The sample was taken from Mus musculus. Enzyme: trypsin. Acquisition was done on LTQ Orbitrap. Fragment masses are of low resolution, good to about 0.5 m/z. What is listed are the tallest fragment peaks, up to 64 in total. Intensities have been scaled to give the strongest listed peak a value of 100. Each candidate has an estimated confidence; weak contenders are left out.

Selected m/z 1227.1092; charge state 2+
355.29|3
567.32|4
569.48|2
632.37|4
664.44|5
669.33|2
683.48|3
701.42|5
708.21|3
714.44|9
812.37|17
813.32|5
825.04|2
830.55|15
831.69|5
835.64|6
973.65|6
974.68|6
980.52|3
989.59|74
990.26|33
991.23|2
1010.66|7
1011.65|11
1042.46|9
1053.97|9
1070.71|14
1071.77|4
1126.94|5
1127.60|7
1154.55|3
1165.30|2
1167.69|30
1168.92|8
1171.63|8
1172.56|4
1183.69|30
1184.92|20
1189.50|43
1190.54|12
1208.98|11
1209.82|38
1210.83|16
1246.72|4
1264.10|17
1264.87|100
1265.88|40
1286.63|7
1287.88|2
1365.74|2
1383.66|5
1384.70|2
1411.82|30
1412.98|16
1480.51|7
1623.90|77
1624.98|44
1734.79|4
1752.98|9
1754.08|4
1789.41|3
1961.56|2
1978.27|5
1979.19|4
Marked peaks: 664.44 (y5), 973.65 (y8), 1070.71 (y9), 1167.69 (y10), 1264.87 (y11), 1411.82 (y12), 1623.90 (y14), 1752.98 (y15), 989.59 (y17²⁺), 1053.97 (y18²⁺), 701.42 (b6), 830.55 (b7), 1042.46 (b9), 1189.50 (b10), 1286.63 (b11), 1383.66 (b12), 1246.72 (y11-H2O), 980.52 (y17-H2O²⁺), 683.48 (b6-H2O), 812.37 (b7-H2O), 1171.63 (b10-H2O), 1365.74 (b12-H2O), 831.69 (b7 13C), 1071.77 (y9 13C), 1190.54 (b10 13C), 1265.88 (y11 13C), 1384.70 (b12 13C), 1412.98 (y12 13C), 1624.98 (y14 13C), 1754.08 (y15 13C)
Top hit: EAFQPQEPDFPPPPPDLEQLR(+6.02) - firm
Modified residues: a heavy SILAC label on R21
Molecular formula: C106[13C]6H163N27O35
Calculated mass: 2452.2006 Da
Explained intensity: 68%
Bonds covered: 10 of 20
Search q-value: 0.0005
Protein: Vinculin (Vcl, Q64727)
Precursor neutral mass: 2452.204 Da
Stretches of unproven order: E1-F3, P5-Q6, P8-D9, P14-D16, L17-R21